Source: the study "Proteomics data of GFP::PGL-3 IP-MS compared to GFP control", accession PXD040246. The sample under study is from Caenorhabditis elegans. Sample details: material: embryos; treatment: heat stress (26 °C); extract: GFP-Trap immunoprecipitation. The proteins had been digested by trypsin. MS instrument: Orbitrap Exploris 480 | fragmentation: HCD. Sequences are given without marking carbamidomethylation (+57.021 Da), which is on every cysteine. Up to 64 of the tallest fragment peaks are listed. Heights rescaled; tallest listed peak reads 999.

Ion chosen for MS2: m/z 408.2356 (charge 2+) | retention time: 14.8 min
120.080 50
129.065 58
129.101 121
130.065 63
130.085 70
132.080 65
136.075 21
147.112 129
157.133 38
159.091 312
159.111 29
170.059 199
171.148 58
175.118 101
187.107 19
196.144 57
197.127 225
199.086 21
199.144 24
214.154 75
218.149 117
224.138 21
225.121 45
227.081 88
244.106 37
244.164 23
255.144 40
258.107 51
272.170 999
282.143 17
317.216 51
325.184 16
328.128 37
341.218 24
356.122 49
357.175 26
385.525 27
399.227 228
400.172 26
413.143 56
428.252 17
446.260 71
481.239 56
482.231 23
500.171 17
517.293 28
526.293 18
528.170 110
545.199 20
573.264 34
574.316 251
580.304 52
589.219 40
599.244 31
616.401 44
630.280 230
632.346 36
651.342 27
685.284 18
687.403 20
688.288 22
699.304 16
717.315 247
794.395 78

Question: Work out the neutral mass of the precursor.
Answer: Evaluating 2 × (m/z − 1.00728) gives 814.457 Da.

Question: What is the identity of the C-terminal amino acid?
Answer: Residue: lysine (K).

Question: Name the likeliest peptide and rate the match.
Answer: QLGAEVAK
Chance of being right: 0.99
Competing matches: none

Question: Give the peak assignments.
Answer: 129.101 y1-H2O | 130.085 y1-NH3 | 147.112 y1 | 214.154 a2 | 218.149 y2 | 224.138 b2-H2O | 225.121 b2-NH3 | 258.107 int(GAE) | 282.143 b3-NH3 | 317.216 y3 | 357.175 int(GAEV) | 399.227 precursor-H2O++ | 428.252 y4-H2O | 446.260 y4 | 481.239 b5-H2O | 517.293 y5 | 574.316 y6 | 580.304 b6-H2O | 651.342 b7-H2O | 687.403 y7

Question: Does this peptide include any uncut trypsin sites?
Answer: Count: 0.

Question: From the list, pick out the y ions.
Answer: y1, y2, y3, y4, y5, y6 and y7.